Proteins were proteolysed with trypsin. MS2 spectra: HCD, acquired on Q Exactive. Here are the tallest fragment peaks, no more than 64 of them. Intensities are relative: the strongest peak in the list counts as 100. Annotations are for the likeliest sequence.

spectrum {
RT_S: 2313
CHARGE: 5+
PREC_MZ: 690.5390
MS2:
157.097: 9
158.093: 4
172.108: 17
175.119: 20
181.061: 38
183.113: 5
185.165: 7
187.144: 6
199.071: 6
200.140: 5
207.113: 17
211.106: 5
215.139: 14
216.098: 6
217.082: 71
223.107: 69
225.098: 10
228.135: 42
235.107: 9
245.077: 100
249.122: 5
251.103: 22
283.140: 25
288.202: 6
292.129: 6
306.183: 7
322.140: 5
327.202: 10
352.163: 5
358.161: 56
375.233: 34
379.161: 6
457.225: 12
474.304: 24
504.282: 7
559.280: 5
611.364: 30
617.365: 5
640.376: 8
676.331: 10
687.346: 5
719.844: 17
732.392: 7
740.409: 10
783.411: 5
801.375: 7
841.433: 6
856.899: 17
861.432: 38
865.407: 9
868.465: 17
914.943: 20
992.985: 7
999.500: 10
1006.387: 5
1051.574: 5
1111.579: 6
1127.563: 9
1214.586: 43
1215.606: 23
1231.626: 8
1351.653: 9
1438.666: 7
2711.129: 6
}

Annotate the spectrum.
157.097 -> int(GV), 158.093 -> y1-17, 175.119 -> y1, 200.140 -> int(VQ-28), 207.113 -> int(YA-28), 216.098 -> int(QS), 217.082 -> a2, 223.107 -> int(SY-28), 225.098 -> int(SH), 228.135 -> int(VQ), 235.107 -> int(YA), 245.077 -> b2, 251.103 -> int(SY), 283.140 -> int(PGQ), 288.202 -> y2, 292.129 -> int(QY), 306.183 -> y5^2+, 322.140 -> int(SYA), 327.202 -> int(VVQ), 358.161 -> b3, 375.233 -> y3, 379.161 -> int(QSY), 457.225 -> b4, 474.304 -> y4, 504.282 -> int(VKFE), 611.364 -> y5, 676.331 -> y11^2+, 719.844 -> y12^2+, 732.392 -> b6, 740.409 -> y6, 801.375 -> y13^2+, 856.899 -> y14-17^2+, 861.432 -> b7, 865.407 -> y14^2+, 868.465 -> y7, 914.943 -> y15^2+, 992.985 -> y17^2+, 999.500 -> y8, 1127.563 -> y9, 1214.586 -> y10, 1351.653 -> y11, 1438.666 -> y12

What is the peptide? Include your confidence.
DELVKFEPGQSYAGVVQYSHSQMQEHVSLR
ID confidence: very strong

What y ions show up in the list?
y1, y2, y3, y4, y5, y6, y7, y8, y9, y10, y11, y12, y13, y14, y15 and y17.

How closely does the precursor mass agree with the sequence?
Calculation gives m/z 690.5376, hence an error of +2.0 ppm.

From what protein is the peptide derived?
Collagen alpha-1(VI) chain (COL6A1, P12109), residues 648 to 677.